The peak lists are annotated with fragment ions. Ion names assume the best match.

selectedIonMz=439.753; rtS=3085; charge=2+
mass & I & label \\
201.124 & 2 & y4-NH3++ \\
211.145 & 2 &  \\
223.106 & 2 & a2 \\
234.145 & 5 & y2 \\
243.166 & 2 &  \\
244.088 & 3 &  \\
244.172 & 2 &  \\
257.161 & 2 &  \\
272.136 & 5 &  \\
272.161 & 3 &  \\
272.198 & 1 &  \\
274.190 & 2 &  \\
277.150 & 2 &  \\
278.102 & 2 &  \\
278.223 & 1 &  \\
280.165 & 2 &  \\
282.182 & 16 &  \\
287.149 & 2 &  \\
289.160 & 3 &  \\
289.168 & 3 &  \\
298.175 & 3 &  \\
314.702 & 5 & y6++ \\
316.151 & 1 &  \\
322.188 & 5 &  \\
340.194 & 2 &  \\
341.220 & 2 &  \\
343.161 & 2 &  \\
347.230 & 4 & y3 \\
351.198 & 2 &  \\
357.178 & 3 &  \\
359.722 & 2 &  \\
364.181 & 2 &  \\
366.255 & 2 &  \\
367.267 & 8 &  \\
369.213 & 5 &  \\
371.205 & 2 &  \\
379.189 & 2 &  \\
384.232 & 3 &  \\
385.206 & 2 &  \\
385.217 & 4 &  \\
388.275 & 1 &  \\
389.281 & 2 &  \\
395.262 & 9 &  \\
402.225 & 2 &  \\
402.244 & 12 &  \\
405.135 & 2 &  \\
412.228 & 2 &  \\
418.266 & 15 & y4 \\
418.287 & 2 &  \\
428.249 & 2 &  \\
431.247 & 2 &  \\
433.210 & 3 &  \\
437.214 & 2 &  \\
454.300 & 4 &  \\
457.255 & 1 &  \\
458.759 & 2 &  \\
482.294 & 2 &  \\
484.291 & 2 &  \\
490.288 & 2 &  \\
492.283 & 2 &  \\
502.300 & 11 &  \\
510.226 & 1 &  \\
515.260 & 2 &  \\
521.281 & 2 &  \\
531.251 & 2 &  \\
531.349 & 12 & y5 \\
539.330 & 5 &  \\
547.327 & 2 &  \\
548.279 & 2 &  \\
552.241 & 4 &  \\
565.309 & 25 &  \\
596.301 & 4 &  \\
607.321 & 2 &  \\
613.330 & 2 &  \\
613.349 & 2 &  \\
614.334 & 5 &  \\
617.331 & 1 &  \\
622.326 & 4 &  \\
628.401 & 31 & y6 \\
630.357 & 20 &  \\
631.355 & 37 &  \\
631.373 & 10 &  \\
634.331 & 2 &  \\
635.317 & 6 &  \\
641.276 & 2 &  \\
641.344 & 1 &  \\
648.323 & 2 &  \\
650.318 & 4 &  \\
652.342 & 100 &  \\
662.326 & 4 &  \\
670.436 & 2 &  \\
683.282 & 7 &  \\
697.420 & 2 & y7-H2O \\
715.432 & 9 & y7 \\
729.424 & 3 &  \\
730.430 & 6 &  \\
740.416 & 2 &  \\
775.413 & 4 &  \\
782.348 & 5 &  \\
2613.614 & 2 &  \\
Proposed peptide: YSPLALSK [firm]
Mods: none; Elemental formula: C41H67N9O12; Cleavages seen: 6 of 7; Source protein: Pseudouridine-metabolizing bifunctional protein C1861.05 (SPBC1861.05, Q9USY1); Organism: Schizosaccharomyces pombe; Precursor neutral mass: 877.491 Da; Order not shown by the fragments: S7-K8
Probably co-isolated: DLSYLNR/2 at m/z 440.73, with y2 289.16, b3 316.15, y3 402.24, y4 565.31, y5 652.34

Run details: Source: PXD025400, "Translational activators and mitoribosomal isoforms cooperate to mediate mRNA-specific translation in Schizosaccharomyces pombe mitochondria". The material is from Schizosaccharomyces pombe 927. Digestion protease: trypsin. Instrument for these spectra: timsTOF Pro.